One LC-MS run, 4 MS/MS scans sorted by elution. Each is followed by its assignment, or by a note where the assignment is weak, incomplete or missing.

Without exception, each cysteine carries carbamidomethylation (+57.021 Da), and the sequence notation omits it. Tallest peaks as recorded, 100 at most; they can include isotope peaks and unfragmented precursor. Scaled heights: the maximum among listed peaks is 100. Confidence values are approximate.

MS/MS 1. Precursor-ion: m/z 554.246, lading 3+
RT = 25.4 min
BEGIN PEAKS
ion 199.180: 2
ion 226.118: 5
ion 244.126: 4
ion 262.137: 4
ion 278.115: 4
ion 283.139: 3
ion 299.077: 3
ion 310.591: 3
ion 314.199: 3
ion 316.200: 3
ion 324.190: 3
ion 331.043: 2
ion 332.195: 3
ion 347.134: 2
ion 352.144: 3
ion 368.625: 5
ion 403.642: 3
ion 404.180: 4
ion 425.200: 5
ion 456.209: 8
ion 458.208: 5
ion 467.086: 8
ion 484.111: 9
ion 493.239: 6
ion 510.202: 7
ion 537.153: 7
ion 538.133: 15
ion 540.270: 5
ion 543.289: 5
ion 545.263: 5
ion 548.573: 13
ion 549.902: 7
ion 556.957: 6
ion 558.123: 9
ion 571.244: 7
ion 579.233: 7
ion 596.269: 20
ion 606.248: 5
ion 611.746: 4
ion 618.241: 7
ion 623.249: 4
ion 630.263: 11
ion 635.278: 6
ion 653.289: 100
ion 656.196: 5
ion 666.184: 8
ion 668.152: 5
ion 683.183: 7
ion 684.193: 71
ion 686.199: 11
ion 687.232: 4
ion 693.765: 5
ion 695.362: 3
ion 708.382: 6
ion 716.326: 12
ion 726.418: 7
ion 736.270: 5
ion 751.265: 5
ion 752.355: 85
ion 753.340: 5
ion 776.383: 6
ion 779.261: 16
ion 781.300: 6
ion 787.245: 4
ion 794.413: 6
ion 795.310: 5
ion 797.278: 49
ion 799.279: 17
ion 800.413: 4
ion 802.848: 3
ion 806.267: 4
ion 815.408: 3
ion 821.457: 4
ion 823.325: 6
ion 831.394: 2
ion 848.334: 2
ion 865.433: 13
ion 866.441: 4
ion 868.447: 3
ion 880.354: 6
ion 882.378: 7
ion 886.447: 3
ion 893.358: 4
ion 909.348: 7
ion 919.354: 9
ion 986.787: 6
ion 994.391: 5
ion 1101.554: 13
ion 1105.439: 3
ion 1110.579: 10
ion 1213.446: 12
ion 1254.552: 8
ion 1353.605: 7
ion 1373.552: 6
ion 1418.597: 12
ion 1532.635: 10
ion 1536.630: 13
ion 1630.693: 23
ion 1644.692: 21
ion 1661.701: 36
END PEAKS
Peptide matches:
1. KDADAEIIVGGNYDK plus an iron(III) ion in place of three protons (+52.911 Da), site not determined, high, 90%
Ion assignments: 226.118 (b(2)-H2O) | 244.126 (b(2)) | 262.137 (y(2)) | 425.200 (y(3)) | 548.573 (p-NH3³⁺) | 579.233 (y(5)-NH3) | 596.269 (y(5)) | 635.278 (y(6)-H2O) | 653.289 (y(6)) | 683.183 (b(6)) | 752.355 (y(7)) | 865.433 (y(8)) | 866.441 (y(8) iso1) | 909.348 (b(8)) | 1105.439 (b(11)-NH3) | 1532.635 (y(14))

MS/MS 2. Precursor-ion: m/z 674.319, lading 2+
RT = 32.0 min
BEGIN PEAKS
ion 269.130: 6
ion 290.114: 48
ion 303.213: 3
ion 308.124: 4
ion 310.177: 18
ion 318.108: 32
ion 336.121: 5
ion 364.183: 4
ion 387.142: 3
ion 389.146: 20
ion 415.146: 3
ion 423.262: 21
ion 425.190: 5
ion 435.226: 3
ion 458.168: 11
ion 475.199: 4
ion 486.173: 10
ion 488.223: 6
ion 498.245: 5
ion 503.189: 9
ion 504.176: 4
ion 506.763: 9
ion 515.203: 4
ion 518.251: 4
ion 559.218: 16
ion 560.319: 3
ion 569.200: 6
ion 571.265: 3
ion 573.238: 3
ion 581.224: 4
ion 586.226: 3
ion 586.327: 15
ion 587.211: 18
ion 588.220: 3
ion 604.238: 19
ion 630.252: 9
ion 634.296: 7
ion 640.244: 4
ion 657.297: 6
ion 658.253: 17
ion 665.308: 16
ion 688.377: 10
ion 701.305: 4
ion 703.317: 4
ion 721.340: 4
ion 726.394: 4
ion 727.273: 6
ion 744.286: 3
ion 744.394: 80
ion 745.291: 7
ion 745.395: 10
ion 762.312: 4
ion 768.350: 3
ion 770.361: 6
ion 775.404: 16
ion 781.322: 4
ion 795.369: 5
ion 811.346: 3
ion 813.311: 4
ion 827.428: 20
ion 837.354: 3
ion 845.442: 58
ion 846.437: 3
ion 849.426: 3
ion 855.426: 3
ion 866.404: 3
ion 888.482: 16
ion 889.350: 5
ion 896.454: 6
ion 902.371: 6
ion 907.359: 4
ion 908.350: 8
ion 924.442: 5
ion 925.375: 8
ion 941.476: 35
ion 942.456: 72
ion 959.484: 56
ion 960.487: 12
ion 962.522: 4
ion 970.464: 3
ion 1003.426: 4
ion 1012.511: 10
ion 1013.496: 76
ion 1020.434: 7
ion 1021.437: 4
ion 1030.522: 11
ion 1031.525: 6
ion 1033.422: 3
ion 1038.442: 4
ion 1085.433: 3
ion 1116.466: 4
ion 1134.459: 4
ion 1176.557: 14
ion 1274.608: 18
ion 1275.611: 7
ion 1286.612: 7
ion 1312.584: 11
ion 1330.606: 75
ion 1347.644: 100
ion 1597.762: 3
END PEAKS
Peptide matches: none found

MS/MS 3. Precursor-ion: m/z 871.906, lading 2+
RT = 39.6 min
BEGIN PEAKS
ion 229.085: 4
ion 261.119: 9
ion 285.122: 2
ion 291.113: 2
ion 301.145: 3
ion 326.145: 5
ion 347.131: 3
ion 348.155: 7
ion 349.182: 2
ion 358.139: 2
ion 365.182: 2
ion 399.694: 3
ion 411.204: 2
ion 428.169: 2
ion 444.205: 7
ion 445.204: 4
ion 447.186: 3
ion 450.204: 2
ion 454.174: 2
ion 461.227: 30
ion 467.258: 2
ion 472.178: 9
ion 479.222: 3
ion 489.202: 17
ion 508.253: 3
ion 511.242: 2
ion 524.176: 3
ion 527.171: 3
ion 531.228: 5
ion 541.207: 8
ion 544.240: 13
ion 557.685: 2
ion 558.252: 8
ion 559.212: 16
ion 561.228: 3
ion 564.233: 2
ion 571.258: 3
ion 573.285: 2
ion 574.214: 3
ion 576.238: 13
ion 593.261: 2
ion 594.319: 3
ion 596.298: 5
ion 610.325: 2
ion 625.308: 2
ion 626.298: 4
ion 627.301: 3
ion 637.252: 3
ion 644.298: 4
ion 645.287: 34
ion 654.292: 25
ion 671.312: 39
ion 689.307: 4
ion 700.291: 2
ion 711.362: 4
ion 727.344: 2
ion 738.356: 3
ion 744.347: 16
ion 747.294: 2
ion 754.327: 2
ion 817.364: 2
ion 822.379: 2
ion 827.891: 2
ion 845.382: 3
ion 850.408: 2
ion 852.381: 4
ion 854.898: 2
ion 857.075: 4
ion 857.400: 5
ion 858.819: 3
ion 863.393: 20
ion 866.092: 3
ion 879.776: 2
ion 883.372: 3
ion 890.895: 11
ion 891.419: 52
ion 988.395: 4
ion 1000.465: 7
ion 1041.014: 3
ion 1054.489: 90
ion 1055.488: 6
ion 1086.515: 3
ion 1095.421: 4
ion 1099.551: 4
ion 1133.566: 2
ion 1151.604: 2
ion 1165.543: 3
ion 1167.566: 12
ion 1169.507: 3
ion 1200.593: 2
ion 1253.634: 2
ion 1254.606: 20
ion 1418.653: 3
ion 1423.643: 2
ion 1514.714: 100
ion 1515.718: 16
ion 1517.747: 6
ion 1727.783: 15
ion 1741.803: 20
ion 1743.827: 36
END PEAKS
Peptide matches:
1. NNPYSIYFVTDQN(-nh3)GK, low, 55%
2. NNPYSIYFVTDQ(-nh3)NGK, very low, 15%
The doubt is over which residue is modified.
Ion assignments (best match): 301.145 (y(3)) | 326.145 (b(3)) | 348.155 (int(PYS)) | 444.205 (int(VTDQ)) | 445.204 (int(VTDQ) iso1) | 472.178 (b(4)-NH3) | 489.202 (b(4)) | 544.240 (y(5)) | 559.212 (b(5)-NH3) | 576.238 (b(5)) | 645.287 (y(6)) | 671.312 (b(6)-H2O) | 744.347 (y(7)) | 852.381 (b(7)) | 863.393 (p-NH3²⁺) | 891.419 (y(8)) | 1054.489 (y(9)) | 1055.488 (y(9) iso1) | 1167.566 (y(10)) | 1254.606 (y(11)) | 1514.714 (y(13)) | 1515.718 (y(13) iso1)

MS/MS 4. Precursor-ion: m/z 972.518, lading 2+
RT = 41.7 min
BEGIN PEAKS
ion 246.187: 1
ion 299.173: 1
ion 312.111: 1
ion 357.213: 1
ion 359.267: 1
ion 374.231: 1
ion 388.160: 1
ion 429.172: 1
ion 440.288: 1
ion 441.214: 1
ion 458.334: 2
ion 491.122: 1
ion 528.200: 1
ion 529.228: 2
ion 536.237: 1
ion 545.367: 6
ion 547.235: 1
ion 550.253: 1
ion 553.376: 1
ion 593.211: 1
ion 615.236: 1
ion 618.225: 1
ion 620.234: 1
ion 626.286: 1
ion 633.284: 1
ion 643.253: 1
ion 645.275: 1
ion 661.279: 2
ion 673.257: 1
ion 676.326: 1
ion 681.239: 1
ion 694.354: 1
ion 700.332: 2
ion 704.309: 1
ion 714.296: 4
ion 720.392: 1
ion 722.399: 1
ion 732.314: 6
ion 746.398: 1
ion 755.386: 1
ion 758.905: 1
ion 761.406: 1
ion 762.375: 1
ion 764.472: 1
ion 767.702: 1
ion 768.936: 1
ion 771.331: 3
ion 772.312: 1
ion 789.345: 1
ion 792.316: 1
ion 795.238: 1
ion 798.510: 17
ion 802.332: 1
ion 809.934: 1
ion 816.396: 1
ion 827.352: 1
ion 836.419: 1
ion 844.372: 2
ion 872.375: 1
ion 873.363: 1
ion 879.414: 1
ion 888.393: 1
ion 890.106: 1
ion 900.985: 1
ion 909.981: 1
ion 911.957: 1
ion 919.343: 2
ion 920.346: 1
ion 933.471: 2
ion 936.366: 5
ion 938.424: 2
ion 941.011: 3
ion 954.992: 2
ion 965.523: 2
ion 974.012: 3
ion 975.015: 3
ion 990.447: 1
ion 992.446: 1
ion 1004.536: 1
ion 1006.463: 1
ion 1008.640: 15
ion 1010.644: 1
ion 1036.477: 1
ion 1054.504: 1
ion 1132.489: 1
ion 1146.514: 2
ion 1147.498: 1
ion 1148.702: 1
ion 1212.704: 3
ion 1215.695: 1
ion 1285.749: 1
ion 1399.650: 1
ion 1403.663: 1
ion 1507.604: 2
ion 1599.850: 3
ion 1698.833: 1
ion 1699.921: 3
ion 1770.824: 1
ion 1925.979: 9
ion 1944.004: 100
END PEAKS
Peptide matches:
1. SGTVSDNAGM(ox)PLPGVSVLVK, high, 90%
Modified residues: oxidation on M10
Theoretical neutral mass: 1943.0034 Da
Ion assignments: 359.267 (y(3)) | 458.334 (y(4)) | 529.228 (b(6)-H2O) | 545.367 (y(5)) | 547.235 (b(6)) | 633.284 (a(7)) | 661.279 (b(7)) | 714.296 (b(8)-H2O) | 732.314 (b(8)) | 771.331 (b(9)-H2O) | 772.312 (b(9)-NH3) | 789.345 (b(9)) | 798.510 (y(8)) | 872.375 (b(10)-CH4SO) | 919.343 (b(10)-NH3) | 920.346 (b(10)-NH3 iso1) | 936.366 (b(10)) | 1008.640 (y(10)) | 1146.514 (b(12)) | 1148.702 (y(12)-CH4SO) | 1212.704 (y(12)) | 1399.650 (b(15)) | 1599.850 (y(16)) | 1698.833 (b(18)) | 1944.004 (p)

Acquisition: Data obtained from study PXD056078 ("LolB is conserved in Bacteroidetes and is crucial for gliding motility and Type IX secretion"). The sample was prepared from Flavobacterium johnsoniae. Proteolysis: trypsin. Measurements were performed with timsTOF Pro as the instrument.